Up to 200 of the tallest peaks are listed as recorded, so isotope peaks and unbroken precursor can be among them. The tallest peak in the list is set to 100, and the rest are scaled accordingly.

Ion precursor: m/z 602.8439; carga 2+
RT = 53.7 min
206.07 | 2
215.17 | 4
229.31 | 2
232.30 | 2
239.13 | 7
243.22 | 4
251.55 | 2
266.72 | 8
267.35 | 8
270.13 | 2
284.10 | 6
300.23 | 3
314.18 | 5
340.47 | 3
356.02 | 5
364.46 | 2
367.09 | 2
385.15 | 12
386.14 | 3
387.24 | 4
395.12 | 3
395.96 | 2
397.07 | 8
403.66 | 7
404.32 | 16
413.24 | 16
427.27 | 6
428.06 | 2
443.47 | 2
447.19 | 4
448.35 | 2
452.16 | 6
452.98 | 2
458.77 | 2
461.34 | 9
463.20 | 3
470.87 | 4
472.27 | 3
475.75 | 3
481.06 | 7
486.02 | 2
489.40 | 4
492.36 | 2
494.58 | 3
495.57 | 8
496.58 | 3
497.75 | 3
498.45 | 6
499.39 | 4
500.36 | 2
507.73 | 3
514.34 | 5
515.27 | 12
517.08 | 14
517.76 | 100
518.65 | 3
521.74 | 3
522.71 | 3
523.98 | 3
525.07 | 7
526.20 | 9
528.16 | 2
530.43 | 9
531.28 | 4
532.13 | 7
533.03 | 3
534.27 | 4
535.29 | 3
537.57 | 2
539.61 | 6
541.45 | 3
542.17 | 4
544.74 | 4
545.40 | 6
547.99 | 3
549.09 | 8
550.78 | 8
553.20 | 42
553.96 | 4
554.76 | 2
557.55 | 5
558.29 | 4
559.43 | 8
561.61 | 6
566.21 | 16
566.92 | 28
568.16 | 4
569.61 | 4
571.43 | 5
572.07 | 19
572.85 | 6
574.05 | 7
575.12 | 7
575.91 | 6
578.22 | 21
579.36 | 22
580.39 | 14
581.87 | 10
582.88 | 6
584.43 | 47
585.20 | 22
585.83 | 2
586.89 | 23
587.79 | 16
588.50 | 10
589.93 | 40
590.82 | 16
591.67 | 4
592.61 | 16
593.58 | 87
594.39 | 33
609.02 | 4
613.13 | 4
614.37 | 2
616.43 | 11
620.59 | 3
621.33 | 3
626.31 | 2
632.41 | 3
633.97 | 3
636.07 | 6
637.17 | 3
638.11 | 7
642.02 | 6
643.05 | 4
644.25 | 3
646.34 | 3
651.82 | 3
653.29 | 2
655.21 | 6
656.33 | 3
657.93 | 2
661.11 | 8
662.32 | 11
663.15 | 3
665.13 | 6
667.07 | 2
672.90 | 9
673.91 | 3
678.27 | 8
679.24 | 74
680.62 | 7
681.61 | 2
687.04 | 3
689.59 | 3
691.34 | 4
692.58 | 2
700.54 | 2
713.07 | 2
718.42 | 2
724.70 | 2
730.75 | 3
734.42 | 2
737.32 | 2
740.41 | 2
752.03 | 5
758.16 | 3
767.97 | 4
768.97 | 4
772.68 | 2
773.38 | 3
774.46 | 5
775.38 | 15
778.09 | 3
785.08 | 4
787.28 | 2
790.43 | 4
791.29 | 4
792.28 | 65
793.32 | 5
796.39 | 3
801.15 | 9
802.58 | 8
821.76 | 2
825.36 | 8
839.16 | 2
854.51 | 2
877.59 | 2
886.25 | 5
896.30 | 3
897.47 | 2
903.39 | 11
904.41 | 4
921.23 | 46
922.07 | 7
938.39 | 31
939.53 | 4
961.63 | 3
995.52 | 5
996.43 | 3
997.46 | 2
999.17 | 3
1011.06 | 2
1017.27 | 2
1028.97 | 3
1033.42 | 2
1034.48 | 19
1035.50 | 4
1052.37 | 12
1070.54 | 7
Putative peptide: VALEIFQHNK(+6.02)
Confidence in the match: very strong
PTMs: a heavy SILAC label on K10
Elemental formula: C49[13C]6H87N15O15
Error: +2.1 ppm
Matched intensity: 38%
Cleavages seen: 9 of 9
Species: Mus musculus
Neutral mass: 1203.673 Da
Order taken from the database: none
Peak annotations: 284.10 b3, 385.15 a4, 395.12 b4-H2O, 404.32 y3, 413.24 b4, 461.34 y7++, 517.76 y8++, 526.20 b5, 532.13 y4, 533.03 y4 13C, 553.20 y9++, 593.58 precursor-H2O++, 662.32 y5-NH3, 663.15 y5-NH3 13C, 679.24 y5, 775.38 y6-NH3, 792.28 y6, 793.32 y6 13C, 801.15 b7, 903.39 y7-H2O, 921.23 y7, 922.07 y7 13C, 938.39 b8, 939.53 b8 13C, 1034.48 y8, 1052.37 b9

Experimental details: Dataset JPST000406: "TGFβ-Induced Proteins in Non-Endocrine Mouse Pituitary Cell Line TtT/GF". Sample species: Mus musculus. Digest: trypsin. Spectra from LTQ Orbitrap. Low-resolution MS/MS; allow 0.5 m/z on fragment masses.